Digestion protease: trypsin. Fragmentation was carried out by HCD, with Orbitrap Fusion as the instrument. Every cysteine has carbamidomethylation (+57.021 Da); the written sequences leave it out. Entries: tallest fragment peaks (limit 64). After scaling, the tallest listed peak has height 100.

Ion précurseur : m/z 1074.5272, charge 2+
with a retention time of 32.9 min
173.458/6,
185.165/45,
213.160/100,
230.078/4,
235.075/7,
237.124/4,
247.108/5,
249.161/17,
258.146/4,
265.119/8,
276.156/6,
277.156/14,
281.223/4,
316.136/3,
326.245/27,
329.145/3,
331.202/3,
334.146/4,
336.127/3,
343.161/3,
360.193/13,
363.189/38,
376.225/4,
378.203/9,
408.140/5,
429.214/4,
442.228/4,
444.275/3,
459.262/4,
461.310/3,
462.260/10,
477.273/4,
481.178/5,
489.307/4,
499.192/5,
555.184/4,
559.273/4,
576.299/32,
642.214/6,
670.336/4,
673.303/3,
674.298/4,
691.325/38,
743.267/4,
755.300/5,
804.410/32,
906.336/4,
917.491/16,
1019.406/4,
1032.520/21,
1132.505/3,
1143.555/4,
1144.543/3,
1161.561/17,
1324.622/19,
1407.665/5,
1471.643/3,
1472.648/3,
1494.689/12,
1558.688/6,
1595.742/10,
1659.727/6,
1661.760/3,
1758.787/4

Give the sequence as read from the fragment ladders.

The precursor has m/z 1074.5272 and charge 2+, which gives a neutral mass of 2147.040 Da.

y-ion series, C-terminus onward, starting at 19.018 (water plus a proton):
y2 276.156: +257.138 = possibly E + K, or R + T
y3 363.189: +87.033 = S
y4 462.260: +99.071 = V
y5 576.299: +114.039 = N
y6 691.325: +115.026 = D
y7 804.410: +113.085 = L/I
y8 917.491: +113.081 = L/I
y9 1032.520: +115.029 = D
y10 1161.561: +129.041 = E
y11 1324.622: +163.061 = Y
y12 1471.643: +147.021 = M(+15.99)
y13 1558.688: +87.045 = S
y14 1659.727: +101.039 = T
From the last y ion up to MH+: 488.32 = residues left unassigned

b series, N-terminal end first, starting from the mass of a proton (1.007):
b2 213.160: +212.153 = possibly L/I + V
b3 326.245: +113.085 = L/I
b4 489.307: +163.062 = Y

Partial sequence: [212.153]LYTSM(ox)YEDLLDNVS[257.138]. Leu and Ile weigh the same, so both are written L.

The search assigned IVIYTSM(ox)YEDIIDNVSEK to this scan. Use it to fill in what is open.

Gap 212.153 -> IV (212.152)
Gap 257.138 -> EK (257.138)
Its calculated mass is 2147.034 Da, and the precursor gives 2147.040.

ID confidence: very high
Marked peaks: {"y2+": 276.156, "y3+": 363.189, "y4+": 462.260, "y5+": 576.299, "y6+": 691.325, "y7+": 804.410, "y8+": 917.491, "y9+": 1032.520, "y10+": 1161.561, "y11+": 1324.622, "y12+": 1471.643, "y13+": 1558.688, "y14+": 1659.727, "b2+": 213.160, "b3+": 326.245, "b4+": 489.307, "y2-H2O+": 258.146, "y5-NH3+": 559.273, "y6-NH3+": 674.298, "y10-H2O+": 1143.555, "y10-NH3+": 1144.543, "y12-CH4SO+": 1407.665, "y13-CH4SO+": 1494.689, "y14-CH4SO+": 1595.742, "a2+": 185.165, "a4+": 461.310, "internal-DN": 230.078, "internal-SM(ox)": 235.075, "internal-YT-CO": 237.124, "internal-YT-H2O": 247.108, "internal-IY-CO": 249.161, "internal-YT": 265.119, "internal-IY": 277.156, "internal-DNV": 329.145, "internal-IDN": 343.161, "internal-IYT-H2O": 360.193, "internal-VIY": 376.225, "internal-IYT": 378.203, "internal-YED": 408.140, "internal-IDNV": 442.228, "internal-VIYT": 477.273, "y12+ iso1": 1472.648}